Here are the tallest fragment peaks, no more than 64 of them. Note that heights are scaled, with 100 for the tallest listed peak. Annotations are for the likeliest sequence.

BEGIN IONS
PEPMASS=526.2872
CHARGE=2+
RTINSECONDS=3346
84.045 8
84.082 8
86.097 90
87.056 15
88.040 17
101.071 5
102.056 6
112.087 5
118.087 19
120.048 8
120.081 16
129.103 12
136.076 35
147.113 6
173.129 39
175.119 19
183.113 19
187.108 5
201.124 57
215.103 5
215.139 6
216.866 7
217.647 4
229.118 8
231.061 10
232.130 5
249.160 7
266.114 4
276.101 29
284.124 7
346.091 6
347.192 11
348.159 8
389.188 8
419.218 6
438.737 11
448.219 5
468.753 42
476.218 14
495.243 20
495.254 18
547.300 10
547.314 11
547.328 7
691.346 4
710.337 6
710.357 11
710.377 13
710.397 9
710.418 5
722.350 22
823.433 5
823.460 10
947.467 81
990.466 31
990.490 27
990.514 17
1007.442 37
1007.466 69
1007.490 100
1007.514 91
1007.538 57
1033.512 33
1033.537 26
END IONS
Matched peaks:
147.11  y1
347.19  y3
547.31  y5
710.38  y6
823.46  y7
229.12  b2
129.10  y1-H2O
102.06  a1
201.12  a2
84.05  immonium E-H2O
84.08  immonium K-NH3
86.10  immonium L/I
136.08  immonium Y
Candidate sequences: {"EVLYSIAEK": 0.95}
PTMs: none; Share of listed intensity explained: 21%; Bond coverage: 5 of 8; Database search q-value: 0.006; Source protein: Thioredoxin-like protein 4A (TXNL4A, P83876); Neutral mass: 1050.560 Da; Residues whose order the peaks leave open: E1-V2, S5-I6, A7-E8

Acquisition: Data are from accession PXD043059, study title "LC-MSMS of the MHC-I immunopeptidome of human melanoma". The analysed material came from Homo sapiens. Sample details: extract: MHC class I immunoprecipitated peptides. Peptides analyzed as is, no protease digest. What were the spectra measured on? orbitrap.